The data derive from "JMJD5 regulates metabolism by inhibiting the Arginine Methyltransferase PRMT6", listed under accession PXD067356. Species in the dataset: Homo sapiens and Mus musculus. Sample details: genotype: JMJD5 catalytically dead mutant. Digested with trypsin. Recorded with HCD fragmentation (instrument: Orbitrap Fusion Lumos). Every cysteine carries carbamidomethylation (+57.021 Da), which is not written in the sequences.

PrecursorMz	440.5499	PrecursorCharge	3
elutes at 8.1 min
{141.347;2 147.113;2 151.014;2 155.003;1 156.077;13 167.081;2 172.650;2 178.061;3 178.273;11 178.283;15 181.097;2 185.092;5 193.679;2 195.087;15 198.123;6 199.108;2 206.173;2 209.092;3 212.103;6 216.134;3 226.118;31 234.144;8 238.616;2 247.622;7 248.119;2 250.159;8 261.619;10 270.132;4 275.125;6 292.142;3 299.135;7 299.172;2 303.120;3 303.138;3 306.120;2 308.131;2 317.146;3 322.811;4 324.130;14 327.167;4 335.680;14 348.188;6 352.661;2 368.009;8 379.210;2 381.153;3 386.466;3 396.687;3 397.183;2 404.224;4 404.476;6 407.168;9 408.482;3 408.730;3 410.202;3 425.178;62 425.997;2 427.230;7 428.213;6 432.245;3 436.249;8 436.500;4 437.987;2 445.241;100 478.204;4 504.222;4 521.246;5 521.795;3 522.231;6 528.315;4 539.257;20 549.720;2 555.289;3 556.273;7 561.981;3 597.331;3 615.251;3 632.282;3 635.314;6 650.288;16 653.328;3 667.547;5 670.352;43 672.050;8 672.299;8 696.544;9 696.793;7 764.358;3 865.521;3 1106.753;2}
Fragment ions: y1 (147.11); internal TP-H2O (181.10); b2 (195.09); internal PQ-CO (198.12); internal TP (199.11); internal PN (212.10); y2-H2O (216.13); internal PQ (226.12); y2 (234.14); b5^2 (261.62); internal PNS (299.14); b3-H2O (306.12); b3 (324.13); y6-NH3^2 (327.17); y6^2 (335.68); y3 (348.19); a4 (397.18); b4-H2O (407.17); b4 (425.18); y4-H2O (427.23); y4-NH3 (428.21); y4 (445.24); b5-H2O (504.22); b5 (522.23); y5-H2O (555.29); y5-NH3 (556.27); b6-H2O (632.28); b6 (650.29); y6-NH3 (653.33); y6 (670.35)
Potential peptides:
  GHETPQPQPNSK: 99%
Mods: none
Monoisotopic mass: 1318.6266 Da
Backbone bonds with an ion: 9 of 11
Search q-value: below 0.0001
Measured neutral mass: 1318.628 Da
Residues whose order the peaks leave open: G1-H2, P7-Q8